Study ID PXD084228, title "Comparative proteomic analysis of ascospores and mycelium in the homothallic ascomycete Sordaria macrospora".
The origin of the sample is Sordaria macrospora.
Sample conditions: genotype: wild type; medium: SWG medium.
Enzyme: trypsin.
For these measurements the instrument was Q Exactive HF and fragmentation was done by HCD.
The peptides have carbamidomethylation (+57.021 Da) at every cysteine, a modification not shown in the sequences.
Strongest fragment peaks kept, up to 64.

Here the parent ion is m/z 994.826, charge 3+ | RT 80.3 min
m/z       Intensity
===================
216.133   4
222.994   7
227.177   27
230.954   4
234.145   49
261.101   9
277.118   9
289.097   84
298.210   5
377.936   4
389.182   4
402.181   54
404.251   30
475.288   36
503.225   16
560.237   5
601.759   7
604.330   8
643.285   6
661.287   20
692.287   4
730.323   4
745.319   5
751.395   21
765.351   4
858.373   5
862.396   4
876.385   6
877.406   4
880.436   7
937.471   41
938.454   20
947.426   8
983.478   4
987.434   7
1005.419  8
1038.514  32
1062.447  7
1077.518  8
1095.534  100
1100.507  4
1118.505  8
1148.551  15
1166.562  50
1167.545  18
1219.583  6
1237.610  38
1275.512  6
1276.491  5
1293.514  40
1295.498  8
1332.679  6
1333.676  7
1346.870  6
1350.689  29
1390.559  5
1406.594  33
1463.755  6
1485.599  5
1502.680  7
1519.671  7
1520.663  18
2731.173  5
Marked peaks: 234.145: y(2) +SK, 404.251: y(4) +GI, 475.288: y(5) +A, 604.330: y(6) +E, 751.395: y(7) +F, 880.436: y(8) +E, 937.471: y(9) +G, 1038.514: y(10) +T, 1095.534: y(11) +G, 1166.562: y(12) +A, 1237.610: y(13) +A, 1350.689: y(14) +I, 1463.755: y(15) +I, 289.097: b(2) +[+43.0058]-NM, 402.181: b(3) +I, 503.225: b(4) +T, 661.287: b(6) +GT, 876.385: b(8) +SQ, 947.426: b(9) +A, 1062.447: b(10) +D, 1293.514: b(12) +CA, 1406.594: b(13) +I, 1519.671: b(14) +L, 216.133: y(2)-H2O, 1077.518: y(11)-H2O, 1148.551: y(12)-H2O, 1219.583: y(13)-H2O, 1332.679: y(14)-H2O, 1333.676: y(14)-NH3, 643.285: b(6)-H2O, 730.323: b(7)-H2O, 858.373: b(8)-H2O, 1275.512: b(12)-H2O, 1276.491: b(12)-NH3, 1502.680: b(14)-NH3, 261.101: a(2), 227.177: int. IL, 277.118: int. EF, 298.210: int. AIL
Interpretation: [+43.0058]-NMITGTSQADCAILIIAAGTGEFEAGISK, probability 0.85; another sequence or form, probability 0.15
Modifications: carbamylation on the N-terminus; Explained intensity: 83%; Backbone bonds with an ion: 22 of 28; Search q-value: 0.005; Stretches of unproven order: N1-M2, G5-T6, S7-Q8, C11-A12, G26-I27, S28-K29